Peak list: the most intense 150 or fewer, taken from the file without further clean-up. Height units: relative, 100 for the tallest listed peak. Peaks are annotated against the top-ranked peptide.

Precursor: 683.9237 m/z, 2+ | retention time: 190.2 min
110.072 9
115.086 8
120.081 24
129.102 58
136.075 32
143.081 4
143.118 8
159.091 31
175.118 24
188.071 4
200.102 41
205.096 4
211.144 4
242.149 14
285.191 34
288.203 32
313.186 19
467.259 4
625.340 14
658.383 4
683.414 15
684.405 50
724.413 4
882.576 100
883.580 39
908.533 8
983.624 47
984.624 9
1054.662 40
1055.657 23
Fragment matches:
175.118  y1
882.576  y8
983.624  y9
1054.662  y10
143.081  b2
200.102  b3
313.186  b4
467.259  b6-H2O
115.086  a2
285.191  a4
242.149  internal AGL
883.580  y8 13C
984.624  y9 13C
1055.657  y10 13C
Suggested sequence: AAGLATPVLILTAR, high, 90%
Formula: C62H111N17O17; Calculated mass: 1365.8344 Da; Mass error: -1.1 ppm; Intensity explained: 58%; Cleavages seen: 6 of 13; Source protein: DNA-binding response regulator (PP_2347, Q88KE3); Taxon: Pseudomonas putida; Precursor neutral mass: 1365.833 Da

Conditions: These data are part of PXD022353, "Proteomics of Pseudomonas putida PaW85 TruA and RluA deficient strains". Organism: Pseudomonas putida KT2440. Sample conditions: strain: PaW85 (KT2440 isogenic); material: whole cells; genotype: rluA deletion; medium: M9 glucose + casamino acids; time: mid-log phase. Digestion of the proteins employed trypsin. The data come from LTQ Orbitrap XL.